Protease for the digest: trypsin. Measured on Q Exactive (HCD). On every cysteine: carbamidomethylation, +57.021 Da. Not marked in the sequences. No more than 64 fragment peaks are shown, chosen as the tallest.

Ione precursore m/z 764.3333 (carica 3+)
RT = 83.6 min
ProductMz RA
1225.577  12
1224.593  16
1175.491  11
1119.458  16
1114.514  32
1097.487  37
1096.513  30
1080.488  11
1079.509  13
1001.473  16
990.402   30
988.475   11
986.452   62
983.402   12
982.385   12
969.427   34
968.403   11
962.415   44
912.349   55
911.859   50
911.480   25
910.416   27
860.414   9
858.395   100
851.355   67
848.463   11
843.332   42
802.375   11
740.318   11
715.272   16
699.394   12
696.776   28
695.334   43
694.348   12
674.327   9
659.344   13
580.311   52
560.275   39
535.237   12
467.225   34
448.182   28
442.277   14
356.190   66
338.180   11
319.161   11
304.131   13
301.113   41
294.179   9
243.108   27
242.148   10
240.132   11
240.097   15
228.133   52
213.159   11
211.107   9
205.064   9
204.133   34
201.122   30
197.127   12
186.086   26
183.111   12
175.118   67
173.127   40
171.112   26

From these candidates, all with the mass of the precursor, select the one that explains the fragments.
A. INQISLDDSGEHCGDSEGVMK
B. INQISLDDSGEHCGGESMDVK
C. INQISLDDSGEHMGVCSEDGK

C: INQISLDDSGEHMGVCSEDGK. In terms of matched b and y ions, the counts are 7 for A, 7 for B and 11 for C.

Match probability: 0.99
Peak identities: 204.13 -> y2; 319.16 -> y3; 535.24 -> y5; 851.36 -> y8; 982.39 -> y9; 1119.46 -> y10; 696.78 -> y13++; 911.86 -> y17++; 968.40 -> y18++; 228.13 -> b2; 356.19 -> b3; 211.11 -> b2-NH3; 338.18 -> b3-H2O; 740.32 -> b14-H2O++
Likely interfering peptide: TVHDM(+15.99)DQFGQQQYDIYER/3 at m/z 763.67, with 175.12 -> y1; 201.12 -> b2; 467.23 -> y3; 695.33 -> y5; 715.27 -> b6; 843.33 -> b7; 858.40 -> y6; 986.45 -> y7; 1114.51 -> y8